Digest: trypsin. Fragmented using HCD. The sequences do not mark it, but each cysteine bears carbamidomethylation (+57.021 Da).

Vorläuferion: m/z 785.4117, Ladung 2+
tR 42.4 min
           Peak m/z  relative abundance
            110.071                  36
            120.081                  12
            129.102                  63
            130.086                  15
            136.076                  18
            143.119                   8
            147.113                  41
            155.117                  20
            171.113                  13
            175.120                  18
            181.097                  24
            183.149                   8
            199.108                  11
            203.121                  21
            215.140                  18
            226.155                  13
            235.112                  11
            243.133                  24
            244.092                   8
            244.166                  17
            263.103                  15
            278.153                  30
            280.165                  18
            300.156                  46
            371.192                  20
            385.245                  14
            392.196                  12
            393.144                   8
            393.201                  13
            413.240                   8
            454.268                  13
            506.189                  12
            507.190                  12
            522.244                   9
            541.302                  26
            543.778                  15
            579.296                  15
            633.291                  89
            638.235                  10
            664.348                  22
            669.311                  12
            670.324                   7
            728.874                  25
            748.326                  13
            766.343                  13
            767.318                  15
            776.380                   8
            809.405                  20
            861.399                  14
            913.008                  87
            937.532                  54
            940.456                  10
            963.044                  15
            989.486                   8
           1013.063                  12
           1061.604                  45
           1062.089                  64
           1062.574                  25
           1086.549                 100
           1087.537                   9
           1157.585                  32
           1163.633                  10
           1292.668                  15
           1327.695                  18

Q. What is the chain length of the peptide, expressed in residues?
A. Residues: 14.

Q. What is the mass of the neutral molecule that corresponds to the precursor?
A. The m/z less the proton mass (1.00728), all multiplied by 2, is 1568.809 Da.

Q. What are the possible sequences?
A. IEGLAPKLDPEEMK
Confidence in the match: secure

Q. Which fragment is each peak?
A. y9 at 1086.55, y5 at 633.29, y1-H2O at 129.10, b9 at 937.53, b3 at 300.16, y1 at 147.11, y10 at 1157.59, y2 at 278.15, y13++ at 728.87, b2 at 243.13, y12++ at 664.35, EGLA internal at 371.19, a2 at 215.14, y12 at 1327.70, y9++ at 543.78, b12 at 1292.67, y10++ at 579.30, y1-NH3 at 130.09, a4 at 385.25, y7 at 861.40, PK internal at 226.16, GL internal at 171.11, PKLD internal at 454.27, y6 at 748.33, b11 at 1163.63, GL-CO internal at 143.12, b4 at 413.24, y8 at 989.49

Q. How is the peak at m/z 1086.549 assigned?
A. The annotation at m/z 1086.549 is y9, which stands for the last 9 residues (PKLDPEEMK), charge 1+.

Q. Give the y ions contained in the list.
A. y1, y2, y5, y6, y7, y8, y9, y10, y12 and y13.

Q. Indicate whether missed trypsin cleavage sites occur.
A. No cut occurred after K7, so the count is 1.